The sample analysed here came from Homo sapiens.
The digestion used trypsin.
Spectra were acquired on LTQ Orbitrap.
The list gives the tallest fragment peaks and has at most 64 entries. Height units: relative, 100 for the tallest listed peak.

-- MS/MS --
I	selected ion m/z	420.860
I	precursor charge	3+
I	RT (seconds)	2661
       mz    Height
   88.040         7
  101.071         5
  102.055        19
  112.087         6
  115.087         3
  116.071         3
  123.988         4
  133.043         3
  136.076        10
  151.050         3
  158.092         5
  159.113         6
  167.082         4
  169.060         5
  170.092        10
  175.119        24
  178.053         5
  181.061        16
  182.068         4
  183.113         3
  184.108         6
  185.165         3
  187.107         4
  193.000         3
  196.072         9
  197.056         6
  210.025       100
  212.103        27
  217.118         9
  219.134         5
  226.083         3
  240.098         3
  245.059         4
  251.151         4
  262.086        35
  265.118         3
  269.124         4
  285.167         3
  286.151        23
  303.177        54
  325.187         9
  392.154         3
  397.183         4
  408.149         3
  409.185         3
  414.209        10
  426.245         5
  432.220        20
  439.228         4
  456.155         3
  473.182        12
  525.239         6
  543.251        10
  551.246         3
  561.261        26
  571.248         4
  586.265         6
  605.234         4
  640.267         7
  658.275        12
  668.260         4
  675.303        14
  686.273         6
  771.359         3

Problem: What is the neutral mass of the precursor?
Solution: In daltons, 1259.558, from (m/z − 1.00728) × 3.

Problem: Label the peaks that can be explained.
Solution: 175.119: y1; 303.177: y2; 432.220: y3; 561.261: y4; 675.303: y5; 262.086: b2; 473.182: b4; 586.265: b5; 158.092: y1-NH3; 285.167: y2-H2O; 286.151: y2-NH3; 414.209: y3-H2O; 543.251: y4-H2O; 658.275: y5-NH3; 771.359: y6-NH3; 245.059: b2-NH3; 409.185: b4-CH4SO; 456.155: b4-NH3; 184.108: int(PN-CO); 212.103: int(PN); 325.187: int(PNL); 439.228: int(PNLN); 101.071: imm Q; 102.055: imm E; 112.087: imm R-NH3

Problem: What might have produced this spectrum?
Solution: NM[Oxidation]PNLNEEQR
Confidence in the match: secure, 99%
Next best: none